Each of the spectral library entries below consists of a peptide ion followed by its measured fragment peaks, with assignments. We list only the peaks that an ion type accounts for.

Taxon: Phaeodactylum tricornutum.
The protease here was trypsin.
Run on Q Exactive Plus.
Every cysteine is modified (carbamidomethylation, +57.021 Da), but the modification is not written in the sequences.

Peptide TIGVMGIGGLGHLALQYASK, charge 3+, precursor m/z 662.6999
143.117 = 91 (int(IG-CO))
147.112 = 90 (y1)
157.096 = 18 (int(GV))
157.133 = 32 (int(LA-CO))
159.076 = 18 (int(AS))
171.112 = 43 (int(IG))
185.128 = 41 (int(LA))
187.143 = 1000 (a2)
197.127 = 45 (b2-H2O)
207.112 = 19 (int(YA-CO))
214.154 = 16 (int(LQ-CO))
215.138 = 194 (b2)
216.135 = 17 (y2-H2O)
228.133 = 52 (int(GIG))
234.144 = 119 (y2)
235.107 = 33 (int(YA))
242.149 = 40 (int(LQ))
244.165 = 50 (a3)
272.159 = 171 (b3)
305.180 = 68 (y3)
343.232 = 49 (a4)
345.158 = 76 (int(GVMG))
353.217 = 16 (b4-H2O)
371.229 = 21 (b4)
468.243 = 82 (y4)
544.294 = 30 (y10++)
596.302 = 50 (y5)
620.346 = 32 (y12-H2O++)
657.857 = 92 (y13++)
709.384 = 47 (y6)
742.906 = 88 (y15++)
780.419 = 89 (y7)
808.426 = 70 (y16++)
886.478 = 57 (y18++)
893.504 = 61 (y8)
1030.561 = 45 (y9)
1087.583 = 88 (y10)
1257.702 = 17 (y12)
1314.706 = 107 (y13)
Certainty: 0.99

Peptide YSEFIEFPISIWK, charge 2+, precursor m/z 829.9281
120.081 = 780 (F immonium)
129.101 = 210 (y1-H2O)
130.085 = 62 (y1-NH3)
136.075 = 1000 (Y immonium)
147.112 = 179 (y1)
159.091 = 210 (W immonium)
183.113 = 47 (int(IS-H2O))
183.148 = 215 (int(PI-CO))
199.070 = 139 (int(SE-H2O))
201.122 = 73 (int(IS))
211.142 = 134 (int(PI))
217.081 = 188 (int(SE))
223.107 = 264 (a2)
233.091 = 550 (b2-H2O)
233.164 = 150 (int(FI-CO))
243.133 = 154 (int(IE))
249.122 = 124 (int(EF-CO))
251.101 = 310 (b2)
259.108 = 61 (int(EF-H2O))
261.158 = 76 (int(FI))
277.117 = 311 (int(EF))
280.164 = 208 (int(PIS-H2O))
298.175 = 182 (int(PIS))
333.190 = 494 (y2)
346.136 = 59 (int(SEF-H2O))
362.133 = 601 (b3-H2O)
364.149 = 346 (int(SEF))
372.188 = 61 (int(EFI-H2O))
374.170 = 42 (int(EFP))
380.144 = 278 (b3)
390.199 = 159 (int(EFI))
411.261 = 62 (int(PISI))
499.217 = 70 (a4)
509.202 = 42 (b4-H2O)
527.212 = 191 (b4)
533.306 = 359 (y4)
743.442 = 600 (y6)
890.511 = 410 (y7)
1019.546 = 358 (y8)
1132.635 = 163 (y9)
1279.703 = 67 (y10)
Certainty: 0.99

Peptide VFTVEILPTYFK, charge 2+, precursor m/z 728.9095
102.055 = 98 (E immonium)
120.080 = 1000 (F immonium)
129.101 = 200 (y1-H2O)
130.085 = 54 (y1-NH3)
136.075 = 169 (Y immonium)
147.112 = 126 (y1)
173.127 = 312 (int(TV-CO))
181.096 = 69 (int(PT-H2O))
183.112 = 84 (int(TV-H2O))
199.106 = 66 (int(PT))
201.122 = 882 (int(TV))
215.138 = 75 (int(EI-CO))
219.148 = 541 (a2)
229.117 = 370 (int(VE))
231.111 = 65 (int(FT-H2O))
243.131 = 61 (int(EI))
247.142 = 338 (b2)
249.121 = 85 (int(FT))
294.179 = 133 (y2)
330.179 = 302 (b3-H2O)
342.200 = 63 (int(VEI))
344.158 = 68 (int(PTY-H2O))
348.189 = 131 (b3)
362.168 = 84 (int(PTY))
443.248 = 60 (int(TVEI))
457.242 = 139 (y3)
509.233 = 53 (int(PTYF))
558.287 = 68 (y4)
655.341 = 649 (y5)
768.425 = 216 (y6)
881.509 = 131 (y7)
1010.550 = 218 (y8)
1109.627 = 85 (y9)
1210.668 = 106 (y10)
Certainty: 0.99

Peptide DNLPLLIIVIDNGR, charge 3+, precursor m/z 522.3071
158.092 = 53 (y1-NH3)
175.118 = 195 (y1)
183.148 = 355 (int(LP-CO))
185.165 = 269 (int(IV-CO))
199.179 = 75 (int(LL-CO))
202.083 = 125 (a2)
211.143 = 548 (int(LP))
212.065 = 66 (b2-H2O)
213.049 = 172 (b2-NH3)
213.159 = 48 (int(IV))
215.115 = 43 (y2-NH3)
227.174 = 79 (int(LL))
229.119 = 55 (int(ID))
230.076 = 797 (b2)
232.139 = 44 (y2)
324.227 = 509 (int(LPL))
329.155 = 165 (y3-NH3)
343.160 = 143 (b3)
346.182 = 771 (y3)
423.186 = 42 (b4-NH3)
437.311 = 245 (int(LPLL))
461.207 = 548 (y4)
536.268 = 84 (b5-NH3)
550.395 = 47 (int(PLLII))
553.295 = 132 (b5)
574.291 = 1000 (y5)
649.351 = 65 (b6-NH3)
666.376 = 277 (b6)
673.359 = 908 (y6)
779.456 = 80 (b7)
786.442 = 430 (y7)
899.528 = 195 (y8)
1012.610 = 50 (y9)
Certainty: 0.99